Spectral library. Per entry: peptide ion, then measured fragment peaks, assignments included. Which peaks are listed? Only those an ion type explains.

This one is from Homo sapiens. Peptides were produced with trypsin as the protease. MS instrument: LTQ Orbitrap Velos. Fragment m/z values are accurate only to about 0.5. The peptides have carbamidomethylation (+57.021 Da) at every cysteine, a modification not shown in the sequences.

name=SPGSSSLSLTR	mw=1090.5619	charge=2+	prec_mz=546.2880
# peak_mz int Ion
175.1 0.030 y1
185.1 0.096 b2
224.2 0.095 b3-H2O
242.2 0.107 b3
276.2 0.080 y2
301.2 0.042 a4
311.2 0.124 b4-H2O
329.4 0.123 b4
389.4 0.128 y3
398.4 0.101 b5-H2O
476.4 0.534 y4
503.0 1.000 y10 2+
589.5 0.271 y5
590.5 0.089 y5 isotope
598.4 0.055 b7-H2O
676.5 0.431 y6
677.5 0.136 y6 isotope
745.6 0.058 y7-H2O
763.6 0.542 y7
764.6 0.218 y7 isotope
816.6 0.059 b9
850.7 0.293 y8
851.6 0.098 y8 isotope
907.7 0.549 y9
908.6 0.204 y9 isotope
1004.6 0.028 y10
ID confidence: 99%